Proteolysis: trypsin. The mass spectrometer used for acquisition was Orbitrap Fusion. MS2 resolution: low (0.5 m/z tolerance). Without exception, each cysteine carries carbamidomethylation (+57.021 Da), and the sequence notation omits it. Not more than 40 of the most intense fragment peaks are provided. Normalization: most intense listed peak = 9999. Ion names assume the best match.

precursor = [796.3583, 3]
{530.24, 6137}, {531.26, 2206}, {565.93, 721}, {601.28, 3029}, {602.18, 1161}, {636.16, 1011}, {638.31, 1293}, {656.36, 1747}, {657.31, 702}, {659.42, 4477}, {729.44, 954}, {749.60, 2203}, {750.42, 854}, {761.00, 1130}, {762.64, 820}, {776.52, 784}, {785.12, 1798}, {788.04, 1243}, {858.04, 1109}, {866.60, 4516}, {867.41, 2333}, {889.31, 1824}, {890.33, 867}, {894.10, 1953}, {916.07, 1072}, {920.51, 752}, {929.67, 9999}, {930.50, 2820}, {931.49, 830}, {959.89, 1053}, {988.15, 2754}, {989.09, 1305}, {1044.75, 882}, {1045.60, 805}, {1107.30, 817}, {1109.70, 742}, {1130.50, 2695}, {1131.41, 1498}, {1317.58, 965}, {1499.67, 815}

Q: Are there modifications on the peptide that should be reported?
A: Modifications to report: none.

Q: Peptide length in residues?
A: 20 residues in total.

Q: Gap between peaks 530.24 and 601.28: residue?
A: Peak-to-peak difference 71.04; matches alanine (A), residue mass 71.04.

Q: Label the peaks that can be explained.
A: 530.24: y4 | 601.28: y5 | 729.44: y6 | 889.31: y7 | 785.12: y12^2 | 866.60: y13^2 | 916.07: y14^2 | 959.89: y15^2 | 988.15: y16^2 | 1044.75: y17^2 | 656.36: b7 | 636.16: b11^2 | 894.10: b15^2 | 929.67: b16^2 | 1107.30: b19^2 | 776.52: y12-NH3^2 | 638.31: b7-H2O | 920.51: b16-H2O^2 | 531.26: y4+i | 602.18: y5+i | 657.31: b7+i | 890.33: y7+i

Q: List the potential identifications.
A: {"GIELGSVYCQYEVCQAPEER": "99%"}

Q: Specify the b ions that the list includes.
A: b7, b11, b15, b16 and b19.

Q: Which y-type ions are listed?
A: y4, y5, y6, y7, y12, y13, y14, y15, y16 and y17.

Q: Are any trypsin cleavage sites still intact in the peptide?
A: No, none.

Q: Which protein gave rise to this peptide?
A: Sel1 repeat family protein (B2M23_07945, A0AAC9QTT3), residues 262 to 281.